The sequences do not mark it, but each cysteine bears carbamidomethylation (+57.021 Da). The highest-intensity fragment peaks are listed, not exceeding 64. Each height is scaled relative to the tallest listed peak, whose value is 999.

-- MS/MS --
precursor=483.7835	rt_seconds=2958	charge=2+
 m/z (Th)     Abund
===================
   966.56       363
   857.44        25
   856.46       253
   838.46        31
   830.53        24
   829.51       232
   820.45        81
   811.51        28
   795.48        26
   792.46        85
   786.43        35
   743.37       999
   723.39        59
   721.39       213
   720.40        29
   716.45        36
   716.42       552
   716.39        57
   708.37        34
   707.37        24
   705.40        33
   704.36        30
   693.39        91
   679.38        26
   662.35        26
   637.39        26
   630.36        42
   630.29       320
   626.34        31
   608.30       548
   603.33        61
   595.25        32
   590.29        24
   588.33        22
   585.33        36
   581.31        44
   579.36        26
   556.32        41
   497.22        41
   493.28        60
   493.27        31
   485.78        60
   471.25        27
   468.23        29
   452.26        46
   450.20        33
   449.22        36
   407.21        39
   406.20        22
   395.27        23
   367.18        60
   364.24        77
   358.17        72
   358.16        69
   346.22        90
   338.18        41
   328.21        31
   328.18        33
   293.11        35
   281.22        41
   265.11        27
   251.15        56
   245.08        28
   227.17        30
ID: HLLEDLVK
Match probability: 0.99
Modified residues: none; Elemental formula: C44H75N11O13; Calculated mass: 965.5546 Da; Precursor error: -2.2 ppm; Order not fixed by the main ion series: none
Interpreted peaks: 716.42 y6; 608.30 b5; 966.56 parent; 829.51 y7; 721.39 b6; 346.22 b3-H2O; 792.46 a7; 820.45 b7; 364.24 b3; 603.33 y5; 493.28 b4; 251.15 b2; 585.33 y5-H2O; 471.25 int LLED; 590.29 b5-H2O

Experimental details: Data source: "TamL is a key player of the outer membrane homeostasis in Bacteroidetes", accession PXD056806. The sample originates from Flavobacterium johnsoniae. The sample: medium: CYE medium. The peptides result from digestion with trypsin. Instrument for these spectra: timsTOF Pro.